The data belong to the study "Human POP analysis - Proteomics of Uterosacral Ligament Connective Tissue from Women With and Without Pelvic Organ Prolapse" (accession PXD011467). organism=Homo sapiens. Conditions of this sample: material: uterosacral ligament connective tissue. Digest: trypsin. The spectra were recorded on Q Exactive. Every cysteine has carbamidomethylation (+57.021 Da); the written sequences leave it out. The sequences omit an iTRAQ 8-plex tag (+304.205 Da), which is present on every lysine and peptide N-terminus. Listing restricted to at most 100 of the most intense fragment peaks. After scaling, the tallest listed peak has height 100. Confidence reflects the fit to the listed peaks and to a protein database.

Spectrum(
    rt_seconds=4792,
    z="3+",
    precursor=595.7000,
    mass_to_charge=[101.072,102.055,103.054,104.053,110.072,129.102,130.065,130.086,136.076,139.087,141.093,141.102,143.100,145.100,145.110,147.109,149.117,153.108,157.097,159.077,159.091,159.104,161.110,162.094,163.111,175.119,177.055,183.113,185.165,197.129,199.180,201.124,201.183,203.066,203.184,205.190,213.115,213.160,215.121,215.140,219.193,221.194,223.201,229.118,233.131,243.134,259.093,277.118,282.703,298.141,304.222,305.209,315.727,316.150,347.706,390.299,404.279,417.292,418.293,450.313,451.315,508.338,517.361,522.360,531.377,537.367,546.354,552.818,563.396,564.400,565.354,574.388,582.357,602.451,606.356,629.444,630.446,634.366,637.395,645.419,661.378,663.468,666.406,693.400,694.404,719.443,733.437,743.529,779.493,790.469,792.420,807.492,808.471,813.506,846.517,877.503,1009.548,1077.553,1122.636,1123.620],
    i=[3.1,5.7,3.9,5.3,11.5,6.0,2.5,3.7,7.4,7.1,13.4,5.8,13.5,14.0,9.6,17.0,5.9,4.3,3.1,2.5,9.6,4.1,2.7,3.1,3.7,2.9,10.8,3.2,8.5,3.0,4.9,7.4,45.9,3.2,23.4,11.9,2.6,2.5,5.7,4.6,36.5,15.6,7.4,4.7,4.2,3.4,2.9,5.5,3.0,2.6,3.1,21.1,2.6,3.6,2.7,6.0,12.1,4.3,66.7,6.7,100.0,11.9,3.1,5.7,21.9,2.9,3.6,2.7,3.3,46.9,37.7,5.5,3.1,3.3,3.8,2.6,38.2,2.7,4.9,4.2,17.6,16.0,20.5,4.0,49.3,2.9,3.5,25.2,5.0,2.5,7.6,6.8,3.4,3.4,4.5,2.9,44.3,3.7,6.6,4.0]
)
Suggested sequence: LFEISDIVIK
Estimated probability: 0.99
Molecular formula: C70[13C]14H141N17[15N]2O22
Error: -7.1 ppm
Backbone bonds with an ion: 7 of 9
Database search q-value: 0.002
Organism: Homo sapiens
Observed mass: 1784.078 Da
Residues whose order the peaks leave open: F2-E3, S5-D6
Annotated peaks:
- 451.315: y1
- 418.293: b1
- 694.404: b3
- 564.400: y2
- 1009.548: b6
- 305.209: cleaved tag
- 666.406: a3
- 663.468: y3
- 807.492: b4
- 1122.636: b7
- 390.299: a1
- 102.055: immonium E
- 779.493: a4
- 546.354: y7^2
- 316.150: internal-ISD
- 282.703: y2^2
- 537.367: a2
- 298.141: internal-ISD-18